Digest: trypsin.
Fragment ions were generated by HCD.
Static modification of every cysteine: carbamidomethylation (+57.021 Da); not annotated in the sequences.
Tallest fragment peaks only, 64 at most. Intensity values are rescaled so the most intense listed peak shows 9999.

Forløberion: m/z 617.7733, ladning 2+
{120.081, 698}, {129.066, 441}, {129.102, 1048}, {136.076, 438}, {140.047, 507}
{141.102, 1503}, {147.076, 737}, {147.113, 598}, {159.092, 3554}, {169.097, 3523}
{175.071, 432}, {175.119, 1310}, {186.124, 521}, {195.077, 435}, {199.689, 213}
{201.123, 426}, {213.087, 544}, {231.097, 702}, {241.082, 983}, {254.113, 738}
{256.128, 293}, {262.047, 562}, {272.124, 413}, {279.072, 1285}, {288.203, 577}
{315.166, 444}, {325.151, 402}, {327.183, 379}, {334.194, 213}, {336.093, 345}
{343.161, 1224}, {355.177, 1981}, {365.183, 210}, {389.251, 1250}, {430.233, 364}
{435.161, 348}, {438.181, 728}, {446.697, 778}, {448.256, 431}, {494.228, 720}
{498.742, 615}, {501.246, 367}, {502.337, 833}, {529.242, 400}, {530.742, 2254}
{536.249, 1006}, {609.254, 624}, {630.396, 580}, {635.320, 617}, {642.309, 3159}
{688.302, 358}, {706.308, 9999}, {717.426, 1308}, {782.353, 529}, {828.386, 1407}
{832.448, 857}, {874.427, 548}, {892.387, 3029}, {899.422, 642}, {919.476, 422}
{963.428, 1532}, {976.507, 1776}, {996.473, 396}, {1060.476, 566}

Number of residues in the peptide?
Peptide length = 11 residues.

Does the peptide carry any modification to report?
Yes. To be listed: oxidation on M9.

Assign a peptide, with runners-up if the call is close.
SSPAWPDEM[Oxidation]AK (0.99)

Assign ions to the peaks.
mz,ion
706.308,y6
159.092,imm. W
169.097,int. PA
642.309,y6-CH4SO
892.387,y7
530.742,y9^2
355.177,int. PAW
963.428,y8
141.102,int. PA-CO
828.386,y7-CH4SO
343.161,b4
129.102,y1-H2O
446.697,y7^2
254.113,b3-H2O
147.076,a2
438.181,y7-NH3^2
494.228,y4
899.422,y8-CH4SO
609.254,y5
498.742,y9-CH4SO^2
147.113,y1
1060.476,y9
213.087,int. PD
315.166,a4
175.071,b2
201.123,y2-NH3
272.124,b3
325.151,b4-H2O
529.242,b5
996.473,y9-CH4SO
501.246,a5
430.233,y4-CH4SO
688.302,y6-H2O
256.128,int. SPA
365.183,y3

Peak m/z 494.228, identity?
m/z 494.228 corresponds to y4, i.e. the last 4 residues (EMAK), charge 1+.

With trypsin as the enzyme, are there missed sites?
No site was missed.

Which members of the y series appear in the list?
y1, y3, y4, y5, y6, y7, y8 and y9.